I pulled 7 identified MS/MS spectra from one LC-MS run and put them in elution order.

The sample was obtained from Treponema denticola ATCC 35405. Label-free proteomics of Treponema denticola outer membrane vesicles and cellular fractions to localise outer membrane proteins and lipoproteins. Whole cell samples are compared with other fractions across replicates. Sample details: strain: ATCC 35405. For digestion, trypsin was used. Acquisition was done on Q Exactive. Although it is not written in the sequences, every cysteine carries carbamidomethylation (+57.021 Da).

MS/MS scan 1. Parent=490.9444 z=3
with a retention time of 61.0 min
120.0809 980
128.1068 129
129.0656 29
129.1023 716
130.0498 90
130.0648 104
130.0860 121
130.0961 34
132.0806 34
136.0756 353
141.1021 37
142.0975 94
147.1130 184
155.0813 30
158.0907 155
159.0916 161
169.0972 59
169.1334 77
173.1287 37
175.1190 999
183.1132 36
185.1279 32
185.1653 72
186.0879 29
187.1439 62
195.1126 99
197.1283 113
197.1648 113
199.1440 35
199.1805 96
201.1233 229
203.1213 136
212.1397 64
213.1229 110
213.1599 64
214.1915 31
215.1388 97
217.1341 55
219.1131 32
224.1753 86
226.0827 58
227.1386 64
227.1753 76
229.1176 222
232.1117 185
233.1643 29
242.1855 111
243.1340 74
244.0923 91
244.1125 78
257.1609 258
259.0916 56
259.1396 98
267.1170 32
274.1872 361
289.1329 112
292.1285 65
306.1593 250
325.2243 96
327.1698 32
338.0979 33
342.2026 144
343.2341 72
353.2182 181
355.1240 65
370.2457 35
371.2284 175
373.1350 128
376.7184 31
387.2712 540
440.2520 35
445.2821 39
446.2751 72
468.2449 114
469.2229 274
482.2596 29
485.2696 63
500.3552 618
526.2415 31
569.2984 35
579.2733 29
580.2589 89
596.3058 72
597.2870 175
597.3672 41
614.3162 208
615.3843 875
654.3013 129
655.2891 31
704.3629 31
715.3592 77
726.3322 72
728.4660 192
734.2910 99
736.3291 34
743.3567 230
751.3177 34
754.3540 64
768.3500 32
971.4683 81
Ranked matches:
#1 KLENEEIDLIVR: 99%
Calculated mass: 1469.8090 Da
Organism: Treponema denticola
Fragment assignments: 158.0907: y1-NH3, 175.1190: y1, 185.1653: internal IV-CO, 199.1805: internal LI-CO, 201.1233: internal ID-CO, 213.1599: internal IV, 214.1915: a2, 215.1388: internal LE-CO, 224.1753: b2-H2O, 226.0827: internal EN-H2O, 227.1753: internal LI, 229.1176: internal ID, 242.1855: b2, 243.1340: internal LE, 244.0923: internal EN, 257.1609: y2-NH3, 259.0916: internal EE, 274.1872: y2, 342.2026: internal IDL, 343.2341: a3, 353.2182: b3-H2O, 355.1240: internal ENE-H2O, 370.2457: y3-NH3, 371.2284: b3, 373.1350: internal ENE, 387.2712: y3, 468.2449: b4-NH3, 485.2696: b4, 500.3552: y4, 596.3058: b5-H2O, 597.2870: b5-NH3, 597.3672: y5-H2O, 614.3162: b5, 615.3843: y5, 715.3592: a6, 726.3322: b6-NH3, 728.4660: y6, 743.3567: b6, 971.4683: b8

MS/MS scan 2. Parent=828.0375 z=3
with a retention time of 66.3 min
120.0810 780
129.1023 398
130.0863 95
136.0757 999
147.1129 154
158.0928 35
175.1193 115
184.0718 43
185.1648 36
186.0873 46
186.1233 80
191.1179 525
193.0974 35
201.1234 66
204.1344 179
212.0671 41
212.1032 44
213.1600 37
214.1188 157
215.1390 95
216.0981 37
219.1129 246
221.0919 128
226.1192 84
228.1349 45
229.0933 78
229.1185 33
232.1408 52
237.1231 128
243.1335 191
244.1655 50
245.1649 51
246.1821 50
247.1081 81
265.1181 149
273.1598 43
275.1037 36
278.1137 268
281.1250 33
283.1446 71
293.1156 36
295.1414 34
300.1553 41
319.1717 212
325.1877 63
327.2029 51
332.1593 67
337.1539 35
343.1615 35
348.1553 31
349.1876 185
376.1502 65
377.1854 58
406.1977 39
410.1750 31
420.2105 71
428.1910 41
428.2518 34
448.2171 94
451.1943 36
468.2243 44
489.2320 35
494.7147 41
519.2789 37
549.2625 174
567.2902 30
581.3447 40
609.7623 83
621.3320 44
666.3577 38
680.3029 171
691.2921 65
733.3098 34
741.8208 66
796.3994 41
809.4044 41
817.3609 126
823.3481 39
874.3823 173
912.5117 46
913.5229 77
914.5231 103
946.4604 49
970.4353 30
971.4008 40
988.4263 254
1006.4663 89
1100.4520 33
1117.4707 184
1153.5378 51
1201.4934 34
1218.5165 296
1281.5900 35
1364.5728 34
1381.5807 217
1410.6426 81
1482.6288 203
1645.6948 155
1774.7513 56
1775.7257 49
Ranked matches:
#1 AFYGGVLEYTYTENGHMTESGR: 99%
Calculated mass: 2481.0907 Da
Organism: Treponema denticola
Fragment assignments: 120.0810: F immonium, 136.0757: Y immonium, 158.0928: y1-NH3, 175.1193: y1, 185.1648: internal VL-CO, 191.1179: a2, 193.0974: internal YG-CO, 213.1600: internal VL, 214.1188: internal GGV, 215.1390: internal LE-CO, 216.0981: y4-NH3²⁺, 219.1129: b2, 221.0919: internal YG, 232.1408: y2, 237.1231: internal YT-CO, 243.1335: internal LE, 247.1081: internal YT-H2O, 265.1181: internal YT, 275.1037: internal EY-H2O, 278.1137: internal YGG, 293.1156: internal EY, 319.1717: y3, 327.2029: internal GGVL, 406.1977: internal LEY, 448.2171: y4, 494.7147: y9²⁺, 549.2625: y5, 609.7623: y11²⁺, 680.3029: y6, 691.2921: y12²⁺, 733.3098: y13-NH3²⁺, 741.8208: y13²⁺, 817.3609: y7, 823.3481: y14²⁺, 874.3823: y8, 971.4008: y9-NH3, 988.4263: y9, 1100.4520: y10-NH3, 1117.4707: y10, 1201.4934: y11-NH3, 1218.5165: y11, 1381.5807: y12, 1482.6288: y13, 1645.6948: y14, 1774.7513: y15

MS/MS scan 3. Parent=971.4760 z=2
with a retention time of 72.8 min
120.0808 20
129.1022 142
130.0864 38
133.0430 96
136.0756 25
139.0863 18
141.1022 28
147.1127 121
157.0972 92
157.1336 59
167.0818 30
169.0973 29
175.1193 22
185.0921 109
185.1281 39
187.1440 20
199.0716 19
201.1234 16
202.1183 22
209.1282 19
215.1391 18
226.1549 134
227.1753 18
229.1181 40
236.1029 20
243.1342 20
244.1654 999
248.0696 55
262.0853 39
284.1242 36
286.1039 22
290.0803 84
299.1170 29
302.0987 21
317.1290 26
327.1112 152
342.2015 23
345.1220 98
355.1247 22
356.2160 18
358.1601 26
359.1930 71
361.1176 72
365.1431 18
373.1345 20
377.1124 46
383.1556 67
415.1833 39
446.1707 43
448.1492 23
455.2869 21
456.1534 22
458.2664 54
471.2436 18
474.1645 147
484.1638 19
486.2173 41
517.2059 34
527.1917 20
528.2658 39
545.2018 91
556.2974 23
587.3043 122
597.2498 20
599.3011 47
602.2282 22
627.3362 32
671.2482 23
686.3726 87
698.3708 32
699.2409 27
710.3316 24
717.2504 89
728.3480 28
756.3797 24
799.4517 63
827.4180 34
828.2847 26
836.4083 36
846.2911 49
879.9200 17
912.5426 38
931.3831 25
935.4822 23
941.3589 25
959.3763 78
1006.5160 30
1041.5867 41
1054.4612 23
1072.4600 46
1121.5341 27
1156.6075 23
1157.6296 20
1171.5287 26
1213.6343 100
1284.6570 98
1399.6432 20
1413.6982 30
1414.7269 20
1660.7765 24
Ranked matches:
#1 LAPSCEAGDELLVEVDPK: 99%
Calculated mass: 1940.9401 Da
Organism: Treponema denticola
Fragment assignments: 129.1022: y1-H2O, 130.0864: y1-NH3, 133.0430: C(cam) immonium, 147.1127: y1, 157.1336: a2, 185.1281: b2, 226.1549: y2-H2O, 244.1654: y2, 302.0987: internal GDE, 327.1112: internal PSC-H2O, 342.2015: internal LVE, 345.1220: internal PSC, 356.2160: internal ELL, 358.1601: internal DEL, 359.1930: y3, 361.1176: internal CEA, 373.1345: internal EAGD, 377.1124: internal SCE, 415.1833: internal GDEL, 448.1492: internal SCEA, 455.2869: internal ELLV, 458.2664: y4, 471.2436: internal DELL, 474.1645: internal PSCE, 545.2018: internal PSCEA, 587.3043: y5, 602.2282: internal PSCEAG, 686.3726: y6, 799.4517: y7, 912.5426: y8, 1041.5867: y9, 1156.6075: y10, 1213.6343: y11, 1284.6570: y12, 1413.6982: y13, 1660.7765: y15

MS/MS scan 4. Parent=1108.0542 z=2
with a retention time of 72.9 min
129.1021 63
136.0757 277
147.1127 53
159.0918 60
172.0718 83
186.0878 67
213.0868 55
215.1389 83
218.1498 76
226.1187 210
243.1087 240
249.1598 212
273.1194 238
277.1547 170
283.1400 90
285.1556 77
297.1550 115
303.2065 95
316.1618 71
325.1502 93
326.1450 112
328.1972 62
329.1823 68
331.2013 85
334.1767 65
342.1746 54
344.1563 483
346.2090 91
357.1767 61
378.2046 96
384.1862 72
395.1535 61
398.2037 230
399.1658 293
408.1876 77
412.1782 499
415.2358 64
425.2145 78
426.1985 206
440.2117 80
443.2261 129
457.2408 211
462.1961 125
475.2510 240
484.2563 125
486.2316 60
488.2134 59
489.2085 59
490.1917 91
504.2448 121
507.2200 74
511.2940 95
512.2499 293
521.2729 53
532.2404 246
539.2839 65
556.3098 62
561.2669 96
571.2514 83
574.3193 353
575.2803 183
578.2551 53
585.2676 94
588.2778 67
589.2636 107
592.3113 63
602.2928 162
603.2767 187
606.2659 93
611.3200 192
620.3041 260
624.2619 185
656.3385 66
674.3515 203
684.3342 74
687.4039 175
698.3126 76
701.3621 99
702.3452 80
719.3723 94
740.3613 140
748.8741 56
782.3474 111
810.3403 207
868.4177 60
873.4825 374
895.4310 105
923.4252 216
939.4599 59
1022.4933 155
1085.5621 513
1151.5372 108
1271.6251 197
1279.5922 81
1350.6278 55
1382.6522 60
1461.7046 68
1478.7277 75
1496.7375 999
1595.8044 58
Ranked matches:
#1 YLTGNAVPQGEPDWIVEQAK: 99%
Calculated mass: 2214.0957 Da
Organism: Treponema denticola
Fragment assignments: 129.1021: y1-H2O, 136.0757: Y immonium, 147.1127: y1, 159.0918: W immonium, 172.0718: internal GN, 186.0878: internal NA, 213.0868: internal PD, 215.1389: internal LT, 218.1498: y2, 226.1187: internal PQ, 243.1087: internal GNA, 249.1598: a2, 273.1194: internal TGN, 277.1547: b2, 283.1400: internal PQG, 285.1556: internal NAV, 328.1972: y3-H2O, 329.1823: y3-NH3, 342.1746: internal GNAV, 344.1563: internal TGNA, 346.2090: y3, 357.1767: internal VEQ, 378.2046: b3, 399.1658: internal PDW, 457.2408: y4-H2O, 475.2510: y4, 512.2499: internal PDWI, 532.2404: b5-NH3, 556.3098: y5-H2O, 574.3193: y5, 592.3113: a6, 602.2928: b6-H2O, 603.2767: b6-NH3, 611.3200: internal PDWIV, 620.3041: b6, 624.2619: internal PQGEPD, 687.4039: y6, 701.3621: b7-H2O, 702.3452: b7-NH3, 719.3723: b7, 740.3613: y13-NH3²⁺, 748.8741: y13²⁺, 873.4825: y7, 1085.5621: y9, 1271.6251: y11, 1382.6522: y12-NH3, 1478.7277: y13-H2O, 1496.7375: y13, 1595.8044: y14

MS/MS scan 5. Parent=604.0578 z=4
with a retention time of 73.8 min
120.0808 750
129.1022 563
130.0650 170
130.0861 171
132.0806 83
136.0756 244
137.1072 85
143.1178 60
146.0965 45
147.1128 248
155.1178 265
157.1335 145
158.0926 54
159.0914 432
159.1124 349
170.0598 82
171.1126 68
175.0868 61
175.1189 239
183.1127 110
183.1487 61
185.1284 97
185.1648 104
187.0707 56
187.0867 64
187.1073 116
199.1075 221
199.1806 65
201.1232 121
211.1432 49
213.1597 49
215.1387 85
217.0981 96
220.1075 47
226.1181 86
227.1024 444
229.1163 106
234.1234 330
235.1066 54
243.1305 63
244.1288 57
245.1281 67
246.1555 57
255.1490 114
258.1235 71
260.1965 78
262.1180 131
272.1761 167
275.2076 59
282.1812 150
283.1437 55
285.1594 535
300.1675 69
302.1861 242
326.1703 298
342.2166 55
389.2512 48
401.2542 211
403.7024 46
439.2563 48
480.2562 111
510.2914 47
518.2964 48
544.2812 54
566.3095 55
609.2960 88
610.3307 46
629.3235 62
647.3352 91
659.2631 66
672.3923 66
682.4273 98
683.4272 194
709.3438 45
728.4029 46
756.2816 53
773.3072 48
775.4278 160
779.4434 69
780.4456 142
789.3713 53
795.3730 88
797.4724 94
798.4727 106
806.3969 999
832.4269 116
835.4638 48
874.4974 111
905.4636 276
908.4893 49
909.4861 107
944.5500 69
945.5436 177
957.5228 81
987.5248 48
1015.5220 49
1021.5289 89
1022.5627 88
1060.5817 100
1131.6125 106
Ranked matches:
#1 WLEDDNAPEVIAWVKEENKK: 99%
Calculated mass: 2412.1961 Da
Organism: Treponema denticola
Fragment assignments: 129.1022: y1-H2O, 130.0861: y1-NH3, 147.1128: y1, 159.0914: W immonium, 272.1761: a2, 275.2076: y2, 300.1675: b2, 389.2512: y3, 518.2964: y4, 566.3095: y9²⁺, 629.3235: y5-H2O, 647.3352: y5, 659.2631: b5, 672.3923: y11²⁺, 728.4029: y12-NH3²⁺, 756.2816: b6-NH3, 773.3072: b6, 775.4278: y6, 874.4974: y7, 1060.5817: y8, 1131.6125: y9

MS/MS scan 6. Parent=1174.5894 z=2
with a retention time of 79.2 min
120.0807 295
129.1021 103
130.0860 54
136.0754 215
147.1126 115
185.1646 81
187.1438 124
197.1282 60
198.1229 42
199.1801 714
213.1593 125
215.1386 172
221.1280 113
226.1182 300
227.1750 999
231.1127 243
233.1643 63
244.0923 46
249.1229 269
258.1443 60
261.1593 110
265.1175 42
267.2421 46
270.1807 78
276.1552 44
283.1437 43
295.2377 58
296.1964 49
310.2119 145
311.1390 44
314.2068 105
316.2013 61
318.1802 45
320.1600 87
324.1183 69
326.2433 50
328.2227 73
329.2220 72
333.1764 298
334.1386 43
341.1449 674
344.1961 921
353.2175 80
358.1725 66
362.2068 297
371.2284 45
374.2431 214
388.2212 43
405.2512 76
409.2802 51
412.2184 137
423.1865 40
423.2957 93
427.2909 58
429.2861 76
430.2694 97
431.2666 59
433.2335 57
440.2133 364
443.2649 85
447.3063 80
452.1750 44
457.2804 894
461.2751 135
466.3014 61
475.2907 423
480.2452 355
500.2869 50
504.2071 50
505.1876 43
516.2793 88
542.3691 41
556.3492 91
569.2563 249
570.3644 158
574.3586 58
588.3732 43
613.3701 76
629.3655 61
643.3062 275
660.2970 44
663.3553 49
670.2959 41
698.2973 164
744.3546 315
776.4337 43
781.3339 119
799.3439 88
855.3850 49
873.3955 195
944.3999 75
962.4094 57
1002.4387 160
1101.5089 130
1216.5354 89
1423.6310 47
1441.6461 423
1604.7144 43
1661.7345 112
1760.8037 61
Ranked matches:
#1 IIFTIVGYPQDVEETYFGEK: 99%
Calculated mass: 2347.1624 Da
Organism: Treponema denticola
Fragment assignments: 120.0807: F immonium, 129.1021: y1-H2O, 130.0860: y1-NH3, 136.0754: Y immonium, 147.1126: y1, 185.1646: internal IV-CO, 187.1438: internal TI-CO, 197.1282: internal TI-H2O, 198.1229: internal PQ-CO, 199.1801: a2, 213.1593: internal IV, 215.1386: internal TI, 221.1280: internal FT-CO, 226.1182: internal PQ, 227.1750: b2, 231.1127: internal FT-H2O, 233.1643: internal IF-CO, 244.0923: internal QD, 249.1229: internal FT, 258.1443: y2-H2O, 261.1593: internal IF, 265.1175: internal TY, 270.1807: internal IVG, 276.1552: y2, 283.1437: internal YF-CO, 296.1964: internal TIV-H2O, 311.1390: internal YF, 314.2068: internal TIV, 320.1600: internal VGY, 333.1764: y3, 334.1386: internal FGE, 341.1449: internal PQD, 344.1961: internal IFT-H2O, 362.2068: internal IFT, 371.2284: internal TIVG, 374.2431: b3, 440.2133: internal PQDV, 457.2804: b4-H2O, 461.2751: internal FTIV, 475.2907: b4, 480.2452: y4, 504.2071: internal YPQD, 569.2563: internal PQDVE, 570.3644: b5-H2O, 588.3732: b5, 643.3062: y5, 698.2973: internal PQDVEE, 744.3546: y6, 855.3850: y7-H2O, 873.3955: y7, 1002.4387: y8, 1101.5089: y9, 1216.5354: y10, 1423.6310: y12-H2O, 1441.6461: y12, 1604.7144: y13, 1661.7345: y14, 1760.8037: y15

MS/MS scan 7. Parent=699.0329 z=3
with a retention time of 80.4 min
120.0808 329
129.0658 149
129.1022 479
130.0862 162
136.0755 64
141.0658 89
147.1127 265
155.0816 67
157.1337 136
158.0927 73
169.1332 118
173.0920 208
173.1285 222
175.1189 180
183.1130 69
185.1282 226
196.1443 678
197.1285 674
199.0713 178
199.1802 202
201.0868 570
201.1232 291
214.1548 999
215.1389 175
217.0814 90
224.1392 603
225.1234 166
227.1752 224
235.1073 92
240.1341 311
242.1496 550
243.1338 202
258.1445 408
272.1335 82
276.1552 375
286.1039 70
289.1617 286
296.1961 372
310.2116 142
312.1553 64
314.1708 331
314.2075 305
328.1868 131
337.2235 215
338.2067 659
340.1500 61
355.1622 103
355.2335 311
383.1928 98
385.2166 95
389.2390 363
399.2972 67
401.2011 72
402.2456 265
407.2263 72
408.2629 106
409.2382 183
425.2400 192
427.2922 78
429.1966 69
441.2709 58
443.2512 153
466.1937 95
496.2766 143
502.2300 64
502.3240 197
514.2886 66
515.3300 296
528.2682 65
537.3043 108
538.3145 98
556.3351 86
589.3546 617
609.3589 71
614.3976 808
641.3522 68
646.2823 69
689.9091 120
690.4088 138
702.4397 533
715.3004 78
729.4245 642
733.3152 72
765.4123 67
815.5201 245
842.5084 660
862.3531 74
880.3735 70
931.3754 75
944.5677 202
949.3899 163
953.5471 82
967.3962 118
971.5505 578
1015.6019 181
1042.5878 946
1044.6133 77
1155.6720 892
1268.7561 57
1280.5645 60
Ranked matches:
#1 EKDFSGSESLAEILSLIEK: 99%
Calculated mass: 2094.0732 Da
Organism: Treponema denticola
Fragment assignments: 120.0808: F immonium, 129.1022: y1-H2O, 130.0862: y1-NH3, 147.1127: y1, 240.1341: b2-H2O, 258.1445: b2, 276.1552: y2, 296.1961: internal ILS-H2O, 314.1708: internal LAE, 314.2075: internal ILS, 355.1622: b3-H2O, 389.2390: y3, 401.2011: internal ESLA, 408.2629: y7²⁺, 427.2922: internal ILSL, 443.2512: internal EILS, 502.2300: b4-H2O, 502.3240: y4, 556.3351: y10-NH3²⁺, 589.3546: y5, 646.2823: b6-H2O, 702.4397: y6, 733.3152: b7-H2O, 815.5201: y7, 862.3531: b8-H2O, 880.3735: b8, 944.5677: y8, 949.3899: b9-H2O, 967.3962: b9, 1015.6019: y9, 1280.5645: b12